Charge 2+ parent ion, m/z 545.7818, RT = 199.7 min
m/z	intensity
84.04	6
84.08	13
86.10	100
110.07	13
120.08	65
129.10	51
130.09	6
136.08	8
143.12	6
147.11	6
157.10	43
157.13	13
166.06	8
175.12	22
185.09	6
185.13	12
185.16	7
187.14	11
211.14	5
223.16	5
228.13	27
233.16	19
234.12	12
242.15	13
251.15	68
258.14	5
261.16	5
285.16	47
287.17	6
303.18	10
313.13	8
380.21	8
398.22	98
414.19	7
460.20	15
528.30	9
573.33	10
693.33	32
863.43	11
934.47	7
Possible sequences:
1. (carb)-LAGLFNEQR [0.98]
Calculated mass: 1089.5567 Da; Mass error: -7.0 ppm; Intensity explained: 56%; Bond coverage: 6 of 8; Organism: Homo sapiens; Neutral mass: 1089.549 Da
Fragment assignments:
84.04	6	imm(E-H2O)
84.08	13	?
86.10	100	imm(L/I)
110.07	13	?
120.08	65	imm(F)
129.10	51	a1+
130.09	6	?
136.08	8	?
143.12	6	?
147.11	6	?
157.10	43	b1+
157.13	13	?
166.06	8	?
175.12	22	y1+
185.09	6	?
185.13	12	?
185.16	7	?
187.14	11	?
211.14	5	?
223.16	5	?
228.13	27	b2+
233.16	19	LF-CO internal
234.12	12	?
242.15	13	AGL internal
251.15	68	?
258.14	5	?
261.16	5	LF internal
285.16	47	b3+
287.17	6	?
303.18	10	y2+
313.13	8	?
380.21	8	?
398.22	98	?
414.19	7	?
460.20	15	?
528.30	9	?
573.33	10	?
693.33	32	y5+
863.43	11	y7+
934.47	7	y8+

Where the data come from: The origin of the sample is Homo sapiens. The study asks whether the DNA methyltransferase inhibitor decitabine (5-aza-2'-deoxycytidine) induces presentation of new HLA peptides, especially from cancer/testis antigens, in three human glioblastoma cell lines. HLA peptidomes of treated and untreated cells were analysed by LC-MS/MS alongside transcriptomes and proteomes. Recorded for this sample: material: glioblastoma cell line cells. Fragmentation by HCD.